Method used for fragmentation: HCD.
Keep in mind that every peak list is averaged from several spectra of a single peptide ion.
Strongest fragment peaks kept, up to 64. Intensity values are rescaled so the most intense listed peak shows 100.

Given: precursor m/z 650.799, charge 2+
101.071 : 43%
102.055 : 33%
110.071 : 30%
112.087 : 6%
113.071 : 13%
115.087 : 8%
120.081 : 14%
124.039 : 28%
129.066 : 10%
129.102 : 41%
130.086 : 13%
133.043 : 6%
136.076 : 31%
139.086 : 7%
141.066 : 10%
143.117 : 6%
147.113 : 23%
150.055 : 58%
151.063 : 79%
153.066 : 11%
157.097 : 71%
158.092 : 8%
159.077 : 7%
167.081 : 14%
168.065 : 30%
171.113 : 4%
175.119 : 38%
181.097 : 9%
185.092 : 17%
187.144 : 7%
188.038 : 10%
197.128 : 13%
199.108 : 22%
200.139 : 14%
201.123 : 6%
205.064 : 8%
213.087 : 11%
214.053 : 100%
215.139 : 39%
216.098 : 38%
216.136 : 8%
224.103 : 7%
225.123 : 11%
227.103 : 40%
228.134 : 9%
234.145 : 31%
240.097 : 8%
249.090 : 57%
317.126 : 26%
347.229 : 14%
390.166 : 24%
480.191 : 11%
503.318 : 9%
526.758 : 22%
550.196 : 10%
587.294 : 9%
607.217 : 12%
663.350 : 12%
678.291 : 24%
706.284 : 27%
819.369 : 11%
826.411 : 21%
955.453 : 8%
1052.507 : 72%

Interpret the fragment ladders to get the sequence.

The precursor at m/z 650.799, charge 2+, has a neutral mass of 1299.583 Da.

Series: y; read from: C-terminus; start: water plus a proton (19.018):
y1 147.113: +128.095 = K
y2 234.145: +87.032 = S
y3 347.229: +113.084 = L/I
y? 503.318: +156.089 = a gap, perhaps R, or G + V
y? 663.350: +160.032 = a gap, perhaps C + G
y? 826.411: +163.061 = Y
y? 955.453: +129.042 = E
y? 1052.507: +97.054 = P
Remainder from the last y ion to MH+: 248.08 = a gap, perhaps M(+15.99) + T

What the steps support is (248.08 Da)PEY(160.032 Da)(156.089 Da)LSK; they leave the rest open. Any L could be I.

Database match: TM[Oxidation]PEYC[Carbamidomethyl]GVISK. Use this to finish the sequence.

248.08 = TM[Oxidation] (calculated 248.083)
160.032 = C[Carbamidomethyl] (calculated 160.031)
156.089 = GV (calculated 156.090)
Calculated mass 1299.584 Da; observed 1299.583 Da.

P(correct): 99%
Identified fragments: 147.11 is y1 +K | 234.15 is y2 +S | 347.23 is y3 +I | 503.32 is y5 +GV | 663.35 is y6 +C[Carbamidomethyl] | 826.41 is y7 +Y | 955.45 is y8 +E | 1052.51 is y9 +P | 526.76 is y9++ | 249.09 is b2 +TM[Oxidation] | 129.10 is y1-H2O | 130.09 is y1-NH3 | 216.14 is y2-H2O | 185.09 is b2-CH4SO | 317.13 is internal C[Carbamidomethyl]GV | 390.17 is internal PEY | 480.19 is internal YC[Carbamidomethyl]GV | 550.20 is internal PEYC[Carbamidomethyl] | 607.22 is internal PEYC[Carbamidomethyl]G | 706.28 is internal PEYC[Carbamidomethyl]GV | 102.06 is imm E | 133.04 is imm C(cam) | 136.08 is imm Y